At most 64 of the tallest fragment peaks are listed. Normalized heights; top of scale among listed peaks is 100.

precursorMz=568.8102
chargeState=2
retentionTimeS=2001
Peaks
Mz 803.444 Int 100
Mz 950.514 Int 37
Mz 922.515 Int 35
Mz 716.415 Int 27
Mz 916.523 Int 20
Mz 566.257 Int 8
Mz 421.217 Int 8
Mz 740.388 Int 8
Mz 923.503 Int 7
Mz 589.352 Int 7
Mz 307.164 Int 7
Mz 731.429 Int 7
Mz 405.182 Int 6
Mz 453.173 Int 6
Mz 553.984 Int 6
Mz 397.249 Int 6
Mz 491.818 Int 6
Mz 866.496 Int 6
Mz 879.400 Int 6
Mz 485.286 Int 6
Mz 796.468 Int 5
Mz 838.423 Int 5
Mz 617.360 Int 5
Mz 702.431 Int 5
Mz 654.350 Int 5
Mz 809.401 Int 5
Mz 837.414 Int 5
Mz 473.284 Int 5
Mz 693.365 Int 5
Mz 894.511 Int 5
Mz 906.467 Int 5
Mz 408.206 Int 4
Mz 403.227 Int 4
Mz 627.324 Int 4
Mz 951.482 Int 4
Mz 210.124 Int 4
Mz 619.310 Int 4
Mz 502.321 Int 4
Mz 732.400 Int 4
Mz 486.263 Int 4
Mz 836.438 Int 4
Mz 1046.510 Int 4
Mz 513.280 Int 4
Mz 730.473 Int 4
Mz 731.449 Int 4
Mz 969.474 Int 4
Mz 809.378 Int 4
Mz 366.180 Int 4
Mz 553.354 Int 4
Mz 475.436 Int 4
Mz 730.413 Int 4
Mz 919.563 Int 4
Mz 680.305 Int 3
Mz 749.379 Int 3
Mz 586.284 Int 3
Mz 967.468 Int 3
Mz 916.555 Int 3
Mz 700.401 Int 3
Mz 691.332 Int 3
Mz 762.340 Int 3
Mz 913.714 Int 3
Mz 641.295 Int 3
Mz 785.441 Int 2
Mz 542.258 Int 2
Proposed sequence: GYISYRPIPA
ID confidence: confident, 99%
Calculated monoisotopic mass: 1135.6026 Da
Matched intensity: 53%
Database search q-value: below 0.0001
Source protein: Uncharacterized protein (CCNA_02105, A0A0H3CB42)
Residues: 119-128
Species: Caulobacter vibrioides
Order not shown by the fragments: G1-Y2, P9-A10
Interpreted peaks:
- 803.444: y7
- 950.514: b8
- 922.515: a8
- 716.415: y6
- 916.523: y8
- 566.257: b5-H2O
- 421.217: b4
- 740.388: b6
- 397.249: y4
- 837.414: b7
- 553.354: y5
- 785.441: y7-H2O

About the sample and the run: Material from Caulobacter vibrioides NA1000 was analysed. The sample: strain: NA1000; material: whole cells. The digesting enzyme was trypsin. Spectra from timsTOF Pro.